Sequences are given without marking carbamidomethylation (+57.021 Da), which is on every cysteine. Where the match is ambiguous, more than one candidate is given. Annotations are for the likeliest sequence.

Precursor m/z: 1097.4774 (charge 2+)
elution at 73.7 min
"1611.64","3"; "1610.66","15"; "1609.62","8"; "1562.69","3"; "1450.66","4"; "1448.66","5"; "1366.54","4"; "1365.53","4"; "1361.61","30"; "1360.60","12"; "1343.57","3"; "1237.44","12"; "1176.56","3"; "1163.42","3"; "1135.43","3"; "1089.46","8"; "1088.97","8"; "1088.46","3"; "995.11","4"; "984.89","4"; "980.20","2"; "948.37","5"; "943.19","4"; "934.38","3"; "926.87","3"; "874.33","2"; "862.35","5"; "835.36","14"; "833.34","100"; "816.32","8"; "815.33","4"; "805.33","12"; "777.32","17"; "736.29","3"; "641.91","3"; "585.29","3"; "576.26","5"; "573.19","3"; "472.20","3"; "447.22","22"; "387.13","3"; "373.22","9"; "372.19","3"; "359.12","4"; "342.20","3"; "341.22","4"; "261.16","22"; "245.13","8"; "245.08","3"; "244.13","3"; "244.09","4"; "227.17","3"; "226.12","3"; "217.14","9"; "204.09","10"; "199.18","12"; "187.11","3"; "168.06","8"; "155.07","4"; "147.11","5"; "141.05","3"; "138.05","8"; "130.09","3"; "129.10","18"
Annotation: y7 833.34, b11 1361.61, y4 447.22, y2 261.16, y1-H2O 129.10, internal PFKCED 777.32, y13^2 805.33, a2 199.18, y10 1237.44, internal PFK 373.22, y13 1609.62, y7-NH3 816.32, precursor-NH3^2 1088.97, y8 948.37, y14^2 862.35, y5 576.26, y1 147.11, internal N(+0.98)EN 359.12, y7-H2O 815.33, y11 M+1 1366.54, y11 1365.53, internal EN 244.09, precursor-H2O^2 1088.46, b5 585.29, internal PCEGE 573.19, b2 227.17, y1-NH3 130.09, b11-H2O 1343.57, internal LN(+0.98)EN 472.20, y2-NH3 244.13, internal PCE 387.13, y3-H2O 372.19, y15^2 926.87, b3 342.20, y6 736.29
ID: LLN(+0.98)ENPFKCEDPCEGENK [0.95]
Mods: deamidation on N3 | Monoisotopic mass: 2192.9354 Da | Error: +2.2 ppm | Share of listed intensity explained: 69% | Stretches of unproven order: P6-F7, C9-E10, G15-E16

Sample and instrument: Species of origin: Homo sapiens. Conditions of this sample: material: ejaculated spermatozoa. enzyme=trypsin. Precursor fragmentation: HCD.